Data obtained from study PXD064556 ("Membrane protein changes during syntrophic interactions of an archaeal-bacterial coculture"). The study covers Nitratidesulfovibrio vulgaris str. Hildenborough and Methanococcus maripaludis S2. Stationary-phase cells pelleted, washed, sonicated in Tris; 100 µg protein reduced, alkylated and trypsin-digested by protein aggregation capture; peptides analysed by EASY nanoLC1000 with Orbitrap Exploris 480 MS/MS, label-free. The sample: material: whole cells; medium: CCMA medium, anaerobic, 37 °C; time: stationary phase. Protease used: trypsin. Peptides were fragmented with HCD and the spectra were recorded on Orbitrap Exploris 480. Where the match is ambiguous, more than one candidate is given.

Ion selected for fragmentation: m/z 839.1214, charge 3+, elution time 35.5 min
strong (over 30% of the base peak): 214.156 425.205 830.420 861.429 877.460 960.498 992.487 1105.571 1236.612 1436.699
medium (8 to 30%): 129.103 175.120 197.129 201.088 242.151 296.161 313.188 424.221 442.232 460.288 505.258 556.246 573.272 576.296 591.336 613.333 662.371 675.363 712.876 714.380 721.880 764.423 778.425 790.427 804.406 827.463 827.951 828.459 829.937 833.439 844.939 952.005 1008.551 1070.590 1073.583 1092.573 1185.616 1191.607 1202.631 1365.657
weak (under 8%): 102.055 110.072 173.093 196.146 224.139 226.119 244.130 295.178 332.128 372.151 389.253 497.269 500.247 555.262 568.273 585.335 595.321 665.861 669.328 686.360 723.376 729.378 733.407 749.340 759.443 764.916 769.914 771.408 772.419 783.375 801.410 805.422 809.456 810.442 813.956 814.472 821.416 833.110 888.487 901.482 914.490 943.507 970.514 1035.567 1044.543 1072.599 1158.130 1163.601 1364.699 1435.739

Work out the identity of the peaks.
861.429 y8
960.498 y9
721.880 b14^2
1073.583 y10
242.151 VAA internal
778.425 b15^2
201.088 b2
1202.631 y11
1008.551 y19^2
952.005 y18^2
828.459 b16^2+i
576.296 y5
675.363 y6
613.333 b6
804.406 y7
1185.616 b12
827.951 b16^2
827.463 b8
175.120 y1
833.439 precursor-NH3^3
1070.590 b11
844.939 y16^2
505.258 y4
712.876 b14-H2O^2
714.380 b7
173.093 a2
665.861 y12^2
901.482 y17^2
244.130 DK internal
772.419 y22^3
500.247 b5
1072.599 y20^2
1158.130 y22^2
102.055 Imm-E
372.151 b4
810.442 b8-NH3
723.376 y13^2
585.335 a6
809.456 b8-H2O
833.110 precursor-H2O^3
769.914 b15-NH3^2
914.490 b9
970.514 b19^2
595.321 b6-H2O

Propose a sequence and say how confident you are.
AEGNKLTISGVDKELVGEVAAQMR
Estimated confidence: 99%
Alternatives: none close